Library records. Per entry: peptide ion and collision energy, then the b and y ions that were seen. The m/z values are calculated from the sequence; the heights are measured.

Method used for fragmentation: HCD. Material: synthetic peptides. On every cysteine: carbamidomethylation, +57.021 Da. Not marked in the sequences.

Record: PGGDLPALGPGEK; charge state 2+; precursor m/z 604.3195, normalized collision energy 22
147.113	3	y(1)+
155.081	8	b(2)+
212.103	4	b(3)+
327.130	31	b(4)+
430.230	6	y(4)+
440.214	55	b(5)+
487.251	19	y(5)+
555.793	1	y(12)++
600.335	7	y(6)+
608.304	6	b(7)+
671.372	4	y(7)+
721.388	12	b(8)+
768.425	100	y(8)+
778.409	3	b(9)+
881.509	24	y(9)+
996.536	3	y(10)+
1053.557	11	y(11)+
1061.526	4	b(12)+
1110.579	18	y(12)+

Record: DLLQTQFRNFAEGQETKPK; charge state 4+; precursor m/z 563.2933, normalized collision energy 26
147.113	3	y(1)+
229.118	32	b(2)+
244.166	5	y(2)+
342.202	7	b(3)+
372.261	1	y(3)+
394.219	4	y(7)++
458.740	2	y(8)++
468.913	1	y(12)+++
470.261	1	b(4)+
473.308	3	y(4)+
494.259	2	y(9)++
517.935	4	y(13)+++
558.793	4	b(9)++
560.622	6	y(14)+++
567.793	2	y(10)++
594.304	35	y(15)+++
602.351	4	y(5)+
624.815	1	y(11)++
632.328	1	b(10)++
636.990	50	y(16)+++
669.669	3	b(17)+++
674.685	100	y(17)+++
702.865	2	y(12)++
730.409	2	y(6)+
776.399	4	y(13)++
787.431	7	y(7)+
840.429	3	y(14)++
890.952	20	y(15)++
916.473	8	y(8)+
954.982	1	y(16)++
987.511	2	y(9)+

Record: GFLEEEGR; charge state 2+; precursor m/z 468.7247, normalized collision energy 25
175.119	2	y(1)+
205.097	46	b(2)+
232.140	8	y(2)+
318.181	15	b(3)+
361.183	12	y(3)+
366.680	35	y(6)++
440.214	4	y(7)++
447.224	3	b(4)+
490.226	51	y(4)+
576.266	1	b(5)+
619.268	100	y(5)+
732.352	86	y(6)+

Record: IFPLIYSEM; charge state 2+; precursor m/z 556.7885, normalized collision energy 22
150.058	100	y(1)+
261.160	62	b(2)+
366.133	37	y(3)+
529.196	54	y(4)+
584.381	48	b(5)+
747.444	54	b(6)+
852.417	36	y(7)+

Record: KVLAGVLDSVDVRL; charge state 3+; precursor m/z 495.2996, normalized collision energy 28
132.102	3	y(1)+
228.171	2	b(2)+
251.653	1	y(4)++
288.203	5	y(2)+
301.187	5	y(5)++
341.255	6	b(3)+
344.703	3	y(6)++
387.271	38	y(3)+
398.750	2	b(8)++
402.217	3	y(7)++
412.292	5	b(4)+
442.266	4	b(9)++
458.759	2	y(8)++
469.313	18	b(5)+
502.298	100	y(4)+
568.382	91	b(6)+
601.367	25	y(5)+
676.898	2	b(13)++
681.466	16	b(7)+
688.399	32	y(6)+
796.493	16	b(8)+
803.426	49	y(7)+
883.525	13	b(9)+
916.510	3	y(8)+
1097.620	1	b(11)+

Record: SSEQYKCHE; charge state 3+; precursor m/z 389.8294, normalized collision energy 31
148.060	30	y(1)+
175.071	28	b(2)+
285.119	92	y(2)+
287.126	4	y(4)++
368.658	16	y(5)++
432.687	21	y(6)++
445.150	100	y(3)+
497.208	22	y(7)++
540.724	49	y(8)++
573.245	61	y(4)+
736.308	79	y(5)+
864.367	16	y(6)+

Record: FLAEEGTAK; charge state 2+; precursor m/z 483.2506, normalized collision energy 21
147.113	3	y(1)+
218.150	1	y(2)+
261.160	45	b(2)+
332.197	6	b(3)+
353.174	1	y(7)++
376.219	3	y(4)+
409.716	2	y(8)++
461.239	3	b(4)+
505.262	4	y(5)+
590.282	2	b(5)+
634.304	12	y(6)+
705.341	100	y(7)+
818.425	8	y(8)+

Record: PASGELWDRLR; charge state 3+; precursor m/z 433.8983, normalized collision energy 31
169.097	12	b(2)+
175.119	7	y(1)+
222.656	7	y(3)++
256.129	1	b(3)+
288.203	2	y(2)+
373.209	2	y(5)++
429.751	7	y(6)++
444.304	6	y(3)+
494.272	2	y(7)++
522.783	8	y(8)++
566.299	84	y(9)++
601.817	100	y(10)++

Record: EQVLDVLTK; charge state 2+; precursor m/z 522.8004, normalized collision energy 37
147.113	33	y(1)+
248.160	100	y(2)+
258.108	40	b(2)+
344.716	2	y(6)++
357.177	4	b(3)+
361.245	62	y(3)+
394.250	1	y(7)++
460.313	46	y(4)+
575.340	60	y(5)+
684.356	1	b(6)+
688.424	59	y(6)+
787.492	31	y(7)+
915.551	1	y(8)+